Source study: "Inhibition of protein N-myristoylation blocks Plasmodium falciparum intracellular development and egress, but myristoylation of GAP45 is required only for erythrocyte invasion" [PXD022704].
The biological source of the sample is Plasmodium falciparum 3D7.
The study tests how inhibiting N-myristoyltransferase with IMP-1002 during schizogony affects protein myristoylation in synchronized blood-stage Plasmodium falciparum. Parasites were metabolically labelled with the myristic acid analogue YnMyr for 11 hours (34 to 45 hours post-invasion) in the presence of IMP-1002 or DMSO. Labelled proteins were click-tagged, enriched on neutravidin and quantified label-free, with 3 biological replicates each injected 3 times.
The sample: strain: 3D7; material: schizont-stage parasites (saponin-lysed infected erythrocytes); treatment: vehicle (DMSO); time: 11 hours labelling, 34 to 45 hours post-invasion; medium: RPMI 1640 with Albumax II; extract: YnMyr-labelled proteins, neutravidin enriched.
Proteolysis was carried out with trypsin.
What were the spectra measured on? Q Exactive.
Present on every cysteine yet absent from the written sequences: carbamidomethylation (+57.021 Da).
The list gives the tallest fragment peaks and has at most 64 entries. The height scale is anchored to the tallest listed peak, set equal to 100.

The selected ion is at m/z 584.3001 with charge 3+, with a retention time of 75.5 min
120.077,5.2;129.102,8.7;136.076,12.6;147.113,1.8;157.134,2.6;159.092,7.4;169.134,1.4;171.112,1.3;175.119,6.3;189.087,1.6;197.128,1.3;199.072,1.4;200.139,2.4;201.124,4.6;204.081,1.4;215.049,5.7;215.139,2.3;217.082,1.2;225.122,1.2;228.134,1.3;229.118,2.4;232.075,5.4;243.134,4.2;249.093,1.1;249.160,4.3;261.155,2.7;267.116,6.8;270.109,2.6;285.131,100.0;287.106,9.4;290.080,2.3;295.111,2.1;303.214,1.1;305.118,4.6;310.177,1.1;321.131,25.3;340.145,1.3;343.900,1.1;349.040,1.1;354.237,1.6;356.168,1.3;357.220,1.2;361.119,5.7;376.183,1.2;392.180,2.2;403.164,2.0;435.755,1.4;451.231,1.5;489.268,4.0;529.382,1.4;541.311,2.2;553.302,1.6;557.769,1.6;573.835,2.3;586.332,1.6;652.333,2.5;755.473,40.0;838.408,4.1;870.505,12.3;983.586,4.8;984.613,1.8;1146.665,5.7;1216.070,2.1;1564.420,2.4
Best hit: ACELMYLDPELIKR (confidence 99%)
PTMs: only the fixed ones
Molecular formula: C77H127N19O23S2
Precursor mass error: -0.5 ppm
Intensity explained: 30%
Backbone bonds with an ion: 9 of 13
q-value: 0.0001
Protein: Myosin-A (MyoA, Q8IDR3)
Protein's organism: Plasmodium falciparum
Measured neutral mass: 1749.878 Da
Order not fixed by the main ion series: A1-C2, L4-M5, P9-E10
Labelled peaks: 136.076 is Imm-Y; 175.119 is y1; 200.139 is y3-NH3^2; 204.081 is a2; 232.075 is b2; 303.214 is y2; 361.119 is b3; 392.180 is internal YLD; 403.164 is internal CEL; 435.755 is y7^2; 529.382 is y4; 573.835 is y9^2; 755.473 is y6; 870.505 is y7; 983.586 is y8; 1146.665 is y9